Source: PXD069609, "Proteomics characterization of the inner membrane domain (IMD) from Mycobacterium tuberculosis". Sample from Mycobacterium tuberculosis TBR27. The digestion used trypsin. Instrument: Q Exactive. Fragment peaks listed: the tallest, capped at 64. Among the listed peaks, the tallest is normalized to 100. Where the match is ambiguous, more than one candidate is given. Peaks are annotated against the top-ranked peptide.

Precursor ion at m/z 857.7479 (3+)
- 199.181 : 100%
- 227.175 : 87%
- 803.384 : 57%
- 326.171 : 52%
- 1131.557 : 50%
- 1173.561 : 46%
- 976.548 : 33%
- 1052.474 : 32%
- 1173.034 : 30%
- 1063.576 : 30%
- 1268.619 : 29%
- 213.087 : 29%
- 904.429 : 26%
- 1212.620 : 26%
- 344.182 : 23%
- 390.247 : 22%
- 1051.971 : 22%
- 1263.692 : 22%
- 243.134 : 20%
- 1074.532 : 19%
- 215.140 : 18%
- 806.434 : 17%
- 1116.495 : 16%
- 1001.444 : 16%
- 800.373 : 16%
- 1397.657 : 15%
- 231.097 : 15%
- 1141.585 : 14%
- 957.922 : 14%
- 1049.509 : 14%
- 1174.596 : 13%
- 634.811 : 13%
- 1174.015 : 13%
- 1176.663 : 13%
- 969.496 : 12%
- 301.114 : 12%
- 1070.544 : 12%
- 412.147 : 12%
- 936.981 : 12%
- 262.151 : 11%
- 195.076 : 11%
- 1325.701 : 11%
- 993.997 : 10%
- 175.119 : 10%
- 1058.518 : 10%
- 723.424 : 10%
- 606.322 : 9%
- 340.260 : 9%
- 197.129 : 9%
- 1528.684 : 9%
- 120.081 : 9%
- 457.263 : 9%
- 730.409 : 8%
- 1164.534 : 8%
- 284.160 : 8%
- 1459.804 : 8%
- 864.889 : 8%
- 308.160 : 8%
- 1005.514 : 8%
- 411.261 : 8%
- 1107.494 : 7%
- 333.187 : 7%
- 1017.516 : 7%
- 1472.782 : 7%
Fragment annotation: a2 199.181, b2 227.175, y7 803.384, internal-LET-H2O 326.171, y11 1131.557, y19(2+) iso1 1052.474, y21(2+) 1173.034, y12 1268.619, internal-ET-H2O 213.087, y8 904.429, internal-LET 344.182, y19(2+) 1051.971, internal-LE 243.134, y10 1074.532, internal-LT 215.140, y20(2+) 1116.495, y18(2+) 1001.444, y15(2+) 800.373, y13 1397.657, internal-ET 231.097, y17(2+) 957.922, y12(2+) 634.811, y2 262.151, y1 175.119, b3 340.260, internal-LT-H2O 197.129, y14 1528.684, internal-LLET 457.263, y21-NH3(2+) 1164.534, y16(2+) 864.889, y20-H2O(2+) 1107.494, y3 333.187, y9 1017.516
Proposed peptides:
1. LLLETSWEAMEHGGLTPNQMASR 0.99
Formula: C110H175N31O36S2
Theoretical neutral mass: 2570.2257 Da
Error: -1.5 ppm
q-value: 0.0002
Protein: Mycocerosic acid synthase-like polyketide synthase (pks5, O53901)
Protein positions: 106-128
Observed mass: 2570.222 Da
Order not fixed by the main ion series: P17-M20